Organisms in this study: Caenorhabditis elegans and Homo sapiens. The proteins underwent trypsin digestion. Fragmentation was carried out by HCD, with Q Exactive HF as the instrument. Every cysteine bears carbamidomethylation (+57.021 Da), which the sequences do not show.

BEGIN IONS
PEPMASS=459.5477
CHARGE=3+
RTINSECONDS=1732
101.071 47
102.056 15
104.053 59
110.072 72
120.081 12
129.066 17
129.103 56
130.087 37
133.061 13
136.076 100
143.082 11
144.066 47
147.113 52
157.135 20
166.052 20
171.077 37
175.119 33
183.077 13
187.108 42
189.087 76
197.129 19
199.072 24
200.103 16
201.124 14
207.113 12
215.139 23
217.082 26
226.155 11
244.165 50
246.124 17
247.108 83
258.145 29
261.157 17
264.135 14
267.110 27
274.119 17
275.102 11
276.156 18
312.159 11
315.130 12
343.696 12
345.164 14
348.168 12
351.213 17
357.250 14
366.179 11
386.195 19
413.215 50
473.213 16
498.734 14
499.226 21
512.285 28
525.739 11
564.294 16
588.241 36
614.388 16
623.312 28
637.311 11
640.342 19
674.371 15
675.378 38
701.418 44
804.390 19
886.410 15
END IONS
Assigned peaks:
y1+ 147.113
y2+ 276.156
y3+ 413.215
y3++ 207.113
y4+ 512.285
y5+ 640.342
y6++ 386.195
y7+ 886.410
y1-H2O+ 129.103
y1-NH3+ 130.087
y2-H2O+ 258.145
y5-NH3+ 623.312
y5-NH3++ 312.159
y8-H2O++ 498.734
y8-NH3++ 499.226
b2-H2O+ 274.119
b2-NH3+ 275.102
b4-H2O+ 473.213
b5-H2O+ 588.241
a1+ 101.071
a2+ 264.135
internal-AQ 200.103
internal-HE 267.110
internal-AQD 315.130
internal-VHE-H2O 348.168
internal-VHE 366.179
immonium E 102.056
immonium M 104.053
immonium H 110.072
immonium Y 136.076
Proposed sequence: QYAQDMQVHEK (99%)
Elemental formula: C58H89N17O20S | Monoisotopic mass: 1375.6190 Da | Error: +1.6 ppm | Backbone bonds with an ion: 7 of 10 | Protein: ABC transporter domain-containing protein (abcf-1, Q19554) | Protein positions: 315-325 | Order taken from the database: Q1-Q4